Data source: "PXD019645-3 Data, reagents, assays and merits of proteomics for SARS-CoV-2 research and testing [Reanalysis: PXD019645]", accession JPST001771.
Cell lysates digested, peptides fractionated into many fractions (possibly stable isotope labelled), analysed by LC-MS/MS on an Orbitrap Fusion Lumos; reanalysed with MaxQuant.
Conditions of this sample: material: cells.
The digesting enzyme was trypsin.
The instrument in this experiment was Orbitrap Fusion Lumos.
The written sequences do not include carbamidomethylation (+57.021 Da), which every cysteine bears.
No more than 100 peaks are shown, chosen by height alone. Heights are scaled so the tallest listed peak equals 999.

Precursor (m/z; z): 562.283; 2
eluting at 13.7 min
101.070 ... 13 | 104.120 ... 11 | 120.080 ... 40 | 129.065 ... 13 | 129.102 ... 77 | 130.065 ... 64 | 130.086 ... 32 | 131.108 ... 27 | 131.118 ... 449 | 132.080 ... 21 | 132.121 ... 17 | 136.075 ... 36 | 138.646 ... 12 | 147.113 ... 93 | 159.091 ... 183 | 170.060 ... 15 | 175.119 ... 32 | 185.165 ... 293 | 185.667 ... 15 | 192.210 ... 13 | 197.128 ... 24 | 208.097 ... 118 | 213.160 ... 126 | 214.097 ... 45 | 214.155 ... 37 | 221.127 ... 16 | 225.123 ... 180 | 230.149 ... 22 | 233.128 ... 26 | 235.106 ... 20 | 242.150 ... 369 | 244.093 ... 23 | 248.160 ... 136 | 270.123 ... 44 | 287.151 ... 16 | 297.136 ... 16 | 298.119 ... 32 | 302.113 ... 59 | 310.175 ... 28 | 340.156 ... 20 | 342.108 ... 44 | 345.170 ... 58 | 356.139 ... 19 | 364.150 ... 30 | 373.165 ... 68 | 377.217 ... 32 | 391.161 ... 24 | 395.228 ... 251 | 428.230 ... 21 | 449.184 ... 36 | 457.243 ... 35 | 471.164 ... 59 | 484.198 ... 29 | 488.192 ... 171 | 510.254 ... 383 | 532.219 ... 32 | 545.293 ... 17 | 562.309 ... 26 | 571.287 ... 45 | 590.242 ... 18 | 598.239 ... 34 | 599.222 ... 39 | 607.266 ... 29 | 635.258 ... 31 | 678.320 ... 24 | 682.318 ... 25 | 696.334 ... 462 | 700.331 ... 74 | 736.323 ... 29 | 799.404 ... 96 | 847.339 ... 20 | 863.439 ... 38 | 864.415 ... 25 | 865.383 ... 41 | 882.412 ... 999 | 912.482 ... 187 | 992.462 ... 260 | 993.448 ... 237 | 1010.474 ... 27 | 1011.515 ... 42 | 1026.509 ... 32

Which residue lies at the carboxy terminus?
Residue: lysine (K).

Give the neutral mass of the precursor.
First m/z − 1.00728, then × 2: 1122.551 Da.

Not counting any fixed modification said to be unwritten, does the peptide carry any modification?
No, there is none to report.

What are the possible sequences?
LQWWDFTK 99%

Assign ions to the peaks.
y1 +K	147.113
y2 +T	248.160
y3 +F	395.228
y4 +D	510.254
y5 +W	696.334
y6 +W	882.412
y7 +Q	1010.474
b2 +LQ	242.150
b3 +W	428.230
y1-H2O	129.102
y1-NH3	130.086
y2-H2O	230.149
y3-H2O	377.217
y5-H2O	678.320
y5-NH3++	340.156
y6-NH3	865.383
y7-H2O	992.462
y7-NH3	993.448
b2-NH3	225.123
a2	214.155
internal WD	302.113
internal WW-CO	345.170
internal DFT	364.150
internal WW	373.165
internal WDF	449.184
internal WWD	488.192
internal WWDF	635.258
immonium Q	101.070
immonium F	120.080
immonium W	159.091

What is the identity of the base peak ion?
At m/z 882.412 the ion is y6, which denotes the last 6 residues (WWDFTK), charge 1+.

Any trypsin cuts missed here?
No.

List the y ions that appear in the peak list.
y1, y2, y3, y4, y5, y6 and y7.

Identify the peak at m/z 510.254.
m/z 510.254 represents y4, namely the last 4 residues (DFTK), charge 1+.